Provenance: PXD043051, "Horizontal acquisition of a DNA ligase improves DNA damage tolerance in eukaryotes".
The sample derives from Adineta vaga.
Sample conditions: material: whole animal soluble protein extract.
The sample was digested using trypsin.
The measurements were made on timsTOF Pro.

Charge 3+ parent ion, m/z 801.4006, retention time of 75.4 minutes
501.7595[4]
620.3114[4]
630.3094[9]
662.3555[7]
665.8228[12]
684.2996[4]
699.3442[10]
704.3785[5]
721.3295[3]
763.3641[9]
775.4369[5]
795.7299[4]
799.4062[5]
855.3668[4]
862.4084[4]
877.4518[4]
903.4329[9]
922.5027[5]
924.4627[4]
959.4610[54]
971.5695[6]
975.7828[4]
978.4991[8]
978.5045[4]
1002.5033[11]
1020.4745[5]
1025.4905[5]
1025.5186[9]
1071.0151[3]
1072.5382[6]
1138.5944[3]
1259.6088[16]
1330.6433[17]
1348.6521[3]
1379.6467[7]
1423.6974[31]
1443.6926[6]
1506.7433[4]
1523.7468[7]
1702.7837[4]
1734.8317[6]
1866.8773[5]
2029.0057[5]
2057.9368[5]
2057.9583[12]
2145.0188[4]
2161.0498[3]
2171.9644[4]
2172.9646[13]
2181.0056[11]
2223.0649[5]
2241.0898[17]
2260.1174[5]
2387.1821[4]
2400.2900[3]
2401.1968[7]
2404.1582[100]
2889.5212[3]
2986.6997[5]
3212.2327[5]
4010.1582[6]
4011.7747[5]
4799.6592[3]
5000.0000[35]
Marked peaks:
m/z 501.7595: b9²⁺
m/z 620.3114: y5
m/z 630.3094: b11²⁺
m/z 665.8228: b12²⁺
m/z 699.3442: b6
m/z 795.7299: precursor-NH3³⁺
m/z 862.4084: y7
m/z 903.4329: b8
m/z 959.4610: y8
m/z 1002.5033: b9
m/z 1072.5382: y9
m/z 1259.6088: b11
m/z 1330.6433: b12
m/z 1523.7468: b14-NH3
Best hit: YHAVDLFGVQEALPNQMNDIK
Estimated confidence: probable
Theoretical neutral mass: 2401.1736 Da
Share of listed intensity explained: 28%
Likely co-fragmented peptide: YPDIEGDKQYGITSDDLFSLK [z=3] - y8 924.4627, y9 1025.5186, y10 1138.5944, b12 1379.6467, y18 2029.0057, b18 2057.9368, y20 2241.0898